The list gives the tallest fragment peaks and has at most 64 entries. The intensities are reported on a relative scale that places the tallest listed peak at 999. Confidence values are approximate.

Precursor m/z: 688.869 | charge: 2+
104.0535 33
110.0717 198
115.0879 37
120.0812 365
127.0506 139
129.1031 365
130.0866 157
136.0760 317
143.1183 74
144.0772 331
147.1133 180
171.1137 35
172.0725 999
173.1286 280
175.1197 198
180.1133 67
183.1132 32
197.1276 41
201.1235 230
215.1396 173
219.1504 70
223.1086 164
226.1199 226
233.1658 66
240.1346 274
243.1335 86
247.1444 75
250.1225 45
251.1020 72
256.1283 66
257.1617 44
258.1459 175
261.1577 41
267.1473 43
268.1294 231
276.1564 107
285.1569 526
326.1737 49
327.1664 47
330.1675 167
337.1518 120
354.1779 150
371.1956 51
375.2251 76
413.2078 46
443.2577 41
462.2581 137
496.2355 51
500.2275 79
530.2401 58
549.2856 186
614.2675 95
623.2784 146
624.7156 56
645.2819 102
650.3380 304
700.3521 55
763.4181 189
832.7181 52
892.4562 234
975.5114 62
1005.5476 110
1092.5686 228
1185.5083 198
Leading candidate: NGISIELTSSVEK
Assignment confidence: firm
PTMs: none
Molecular formula: C58H101N15O23
Bonds covered: 11 of 12
Protein: Citrate lyase acyl carrier protein (citD, A0A0B7GXZ5)
Position in protein: 26-38
Observed mass: 1375.723 Da
Ions assigned:
- b2, 172.0725
- b3, 285.1569
- y1-H2O, 129.1031
- a2, 144.0772
- y6, 650.3380
- int IS-CO, 173.1286
- y8, 892.4562
- b3-NH3, 268.1294
- int IS, 201.1235
- y7, 763.4181
- y5, 549.2856
- y1, 147.1133
- y2-H2O, 258.1459
- int LT, 215.1396
- int SIE, 330.1675
- y1-NH3, 130.0866
- b4-H2O, 354.1779
- y4, 462.2581
- y9, 1005.5476
- y2, 276.1564
- int IE, 243.1335
- y3, 375.2251
- int GI-CO, 143.1183
- a3, 257.1617
- b3-H2O, 267.1473
- int LT-H2O, 197.1276
- int GI, 171.1137
- int IS-H2O, 183.1132

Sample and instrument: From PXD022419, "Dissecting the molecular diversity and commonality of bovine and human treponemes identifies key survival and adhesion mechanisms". Sample details: material: cell pellet. Digestion of the proteins employed trypsin. Data acquired on Q Exactive.